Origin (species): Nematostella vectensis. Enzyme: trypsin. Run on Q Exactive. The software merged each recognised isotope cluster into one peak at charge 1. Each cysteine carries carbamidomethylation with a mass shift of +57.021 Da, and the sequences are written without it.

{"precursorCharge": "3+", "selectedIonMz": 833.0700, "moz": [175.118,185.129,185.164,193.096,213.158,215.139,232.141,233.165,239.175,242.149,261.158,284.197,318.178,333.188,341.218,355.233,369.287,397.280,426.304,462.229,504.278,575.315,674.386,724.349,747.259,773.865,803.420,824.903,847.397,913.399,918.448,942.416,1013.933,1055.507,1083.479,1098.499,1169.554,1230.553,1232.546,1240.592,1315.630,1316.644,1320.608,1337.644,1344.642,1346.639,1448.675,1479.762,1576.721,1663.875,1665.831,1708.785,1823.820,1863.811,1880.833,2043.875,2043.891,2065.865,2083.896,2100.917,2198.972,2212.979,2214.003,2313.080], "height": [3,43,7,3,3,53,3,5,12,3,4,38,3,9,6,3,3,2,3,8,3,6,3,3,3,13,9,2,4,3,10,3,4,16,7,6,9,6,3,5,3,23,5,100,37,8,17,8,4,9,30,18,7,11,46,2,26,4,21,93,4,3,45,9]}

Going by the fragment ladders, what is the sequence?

Neutral mass 2496.188 Da (precursor m/z 833.0700, 3+).

y series, read from the C-terminus, beginning at water plus a proton (19.018):
y1 175.118: +156.100 = R
y2 232.141: +57.023 = G
y3 333.188: +101.047 = T
y4 462.229: +129.041 = E
y5 575.315: +113.086 = L/I
y7 803.420: +228.105 = perhaps D + L/I, or E + V, or M + P, or N + N (order unknown)
y8 918.448: +115.028 = D
y9 1055.507: +137.059 = H
y10 1169.554: +114.047 = N
y11 1240.592: +71.038 = A
y12 1337.644: +97.052 = P
y(n) 1708.785: +371.141 = residues not identified by this step
y(n) 1880.833: +172.048 = perhaps D + G (order unknown)
y(n) 2043.891: +163.058 = Y
y(n) 2100.917: +57.026 = G
y(n) 2214.003: +113.086 = L/I
y(n) 2313.080: +99.077 = V
Step from the last y ion to MH+: 184.12 = perhaps A + L/I (order unknown)

b series (read from the N-terminus; start 1.007, a proton):
b2 185.129: +184.122 = perhaps A + L/I (order unknown)
b3 284.197: +99.068 = V
b4 397.280: +113.083 = L/I
b(n) 674.386: +277.106 = perhaps N + Y (order unknown)
b(n) 1823.820: +1149.434 = residues not identified by this step

The complement of y 1880.833 lies 57.02 from b 674.386: G
The complement of y 1708.785 lies 115.03 from b 674.386: D
The complement of y 803.420 lies 129.04 from b 1823.820: E
The complement of y 575.315 lies 99.07 from b 1823.820: V

That gives <gap 184.122>VLGYGD<gap 371.141>PANHDEVLETGR; these steps do not settle the rest. L is written for L/I.

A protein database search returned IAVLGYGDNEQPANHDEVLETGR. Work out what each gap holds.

184.122 = IA (calculated 184.121)
371.141 = NEQ (calculated 371.144)
Its calculated mass is 2496.188 Da, and the precursor gives 2496.188.

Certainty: 99%
Matched peaks:
| m/z | ion |
|---|---|
| 175.118 | y1 |
| 232.141 | y2 |
| 333.188 | y3 |
| 462.229 | y4 |
| 575.315 | y5 |
| 803.420 | y7 |
| 918.448 | y8 |
| 1055.507 | y9 |
| 1169.554 | y10 |
| 1240.592 | y11 |
| 1337.644 | y12 |
| 1708.785 | y15 |
| 1880.833 | y17 |
| 2043.891 | y18 |
| 2100.917 | y19 |
| 2214.003 | y20 |
| 2313.080 | y21 |
| 185.129 | b2 |
| 284.197 | b3 |
| 397.280 | b4 |
| 674.386 | b7 |
| 1823.820 | b17 |
| 1320.608 | y12-NH3 |
| 1448.675 | y13-NH3 |
| 724.349 | y13-H2O++ |
| 1576.721 | y14-H2O |
| 1863.811 | y17-NH3 |
| 1013.933 | y18-NH3++ |
| 2083.896 | y19-NH3 |
| 1098.499 | y20-H2O++ |
| 369.287 | a4 |
| 185.164 | int VL-CO |
| 213.158 | int VL |
| 341.218 | int AVLG |